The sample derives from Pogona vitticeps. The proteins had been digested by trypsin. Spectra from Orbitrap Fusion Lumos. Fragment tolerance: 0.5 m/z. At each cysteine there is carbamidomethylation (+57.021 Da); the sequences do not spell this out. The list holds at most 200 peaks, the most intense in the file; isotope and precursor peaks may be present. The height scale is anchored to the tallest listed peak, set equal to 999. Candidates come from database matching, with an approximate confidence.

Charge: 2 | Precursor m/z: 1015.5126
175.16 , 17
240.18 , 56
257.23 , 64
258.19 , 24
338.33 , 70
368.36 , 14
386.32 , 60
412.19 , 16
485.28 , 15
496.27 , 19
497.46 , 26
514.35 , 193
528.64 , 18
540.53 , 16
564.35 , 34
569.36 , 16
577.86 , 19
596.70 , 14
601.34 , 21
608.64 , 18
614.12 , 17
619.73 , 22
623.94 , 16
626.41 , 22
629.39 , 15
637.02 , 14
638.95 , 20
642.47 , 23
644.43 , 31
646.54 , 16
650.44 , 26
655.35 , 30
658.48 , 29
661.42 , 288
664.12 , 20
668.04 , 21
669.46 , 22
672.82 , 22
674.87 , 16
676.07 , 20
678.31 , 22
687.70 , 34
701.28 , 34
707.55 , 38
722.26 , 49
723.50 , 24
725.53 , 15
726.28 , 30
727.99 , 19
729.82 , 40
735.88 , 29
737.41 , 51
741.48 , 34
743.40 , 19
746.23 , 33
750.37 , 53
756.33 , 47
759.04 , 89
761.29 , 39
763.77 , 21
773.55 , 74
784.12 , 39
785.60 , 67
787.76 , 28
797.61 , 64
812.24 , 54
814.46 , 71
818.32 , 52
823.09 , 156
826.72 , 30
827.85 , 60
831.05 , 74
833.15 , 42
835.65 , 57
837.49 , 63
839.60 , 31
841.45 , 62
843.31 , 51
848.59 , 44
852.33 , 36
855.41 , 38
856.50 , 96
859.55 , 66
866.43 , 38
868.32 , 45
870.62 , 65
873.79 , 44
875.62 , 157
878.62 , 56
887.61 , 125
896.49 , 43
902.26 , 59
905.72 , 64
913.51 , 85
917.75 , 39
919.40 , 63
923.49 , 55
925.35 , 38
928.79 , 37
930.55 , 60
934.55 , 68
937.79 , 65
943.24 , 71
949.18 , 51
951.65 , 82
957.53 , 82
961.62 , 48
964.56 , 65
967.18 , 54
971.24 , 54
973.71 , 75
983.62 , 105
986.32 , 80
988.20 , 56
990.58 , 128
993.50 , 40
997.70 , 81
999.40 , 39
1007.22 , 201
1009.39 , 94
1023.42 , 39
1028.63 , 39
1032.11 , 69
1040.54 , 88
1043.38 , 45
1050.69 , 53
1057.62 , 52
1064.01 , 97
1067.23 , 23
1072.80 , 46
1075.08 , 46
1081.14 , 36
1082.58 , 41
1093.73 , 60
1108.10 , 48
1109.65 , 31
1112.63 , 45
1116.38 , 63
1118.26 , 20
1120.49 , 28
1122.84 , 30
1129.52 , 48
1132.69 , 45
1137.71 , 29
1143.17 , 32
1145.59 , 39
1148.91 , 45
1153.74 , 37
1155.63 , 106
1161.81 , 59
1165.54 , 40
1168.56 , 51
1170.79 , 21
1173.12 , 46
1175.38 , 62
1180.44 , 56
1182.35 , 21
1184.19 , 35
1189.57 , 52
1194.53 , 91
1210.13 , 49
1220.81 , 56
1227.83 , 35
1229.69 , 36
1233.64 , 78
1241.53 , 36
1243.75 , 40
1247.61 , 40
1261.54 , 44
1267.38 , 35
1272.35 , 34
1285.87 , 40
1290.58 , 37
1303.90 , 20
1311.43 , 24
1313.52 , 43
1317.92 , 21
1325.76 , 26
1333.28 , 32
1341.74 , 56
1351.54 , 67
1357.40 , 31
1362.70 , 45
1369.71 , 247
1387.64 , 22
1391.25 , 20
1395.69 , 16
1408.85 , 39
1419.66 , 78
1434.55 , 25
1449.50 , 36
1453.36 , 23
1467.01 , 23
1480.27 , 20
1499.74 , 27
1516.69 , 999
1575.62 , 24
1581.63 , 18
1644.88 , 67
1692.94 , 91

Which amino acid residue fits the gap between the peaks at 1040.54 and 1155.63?
Taking the difference yields 115.09, in agreement with aspartate (D), residue mass 115.03.

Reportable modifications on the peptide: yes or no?
Nope.

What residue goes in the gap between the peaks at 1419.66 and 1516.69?
The residue matching the gap of 97.03 is proline (P), residue mass 97.05.

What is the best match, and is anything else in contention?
{"KEKKPGEQDDTIPPEYR": 0.99}

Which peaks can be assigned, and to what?
175.16 (y1+) | 240.18 (b2-H2O+) | 338.33 (y2+) | 386.32 (b3+) | 497.46 (b4-NH3+) | 514.35 (b4+) | 564.35 (y4+) | 650.44 (b6-H2O+) | 661.42 (y5+) | 759.04 (y13++) | 797.61 (b7+) | 823.09 (y14++) | 875.62 (y7+) | 951.65 (y16++) | 990.58 (y8+) | 1040.54 (b9+) | 1137.71 (b10-H2O+) | 1155.63 (b10+) | 1233.64 (y10+) | 1362.70 (y11+) | 1369.71 (b12+) | 1419.66 (y12+) | 1499.74 (y13-NH3+) | 1516.69 (y13+) | 1644.88 (y14+) | 1692.94 (b15+)

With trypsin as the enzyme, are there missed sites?
Missed after K1 and K3; count 2.

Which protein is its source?
Calpastatin (CAST, A0A6J0TK89), residues 447 to 463.

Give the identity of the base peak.
The peak at m/z 1516.69 is the ion y13+, which here means the last 13 residues (PGEQDDTIPPEYR), charge 1+.

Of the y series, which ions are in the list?
y1, y2, y4, y5, y7, y8, y10, y11, y12, y13, y14 and y16.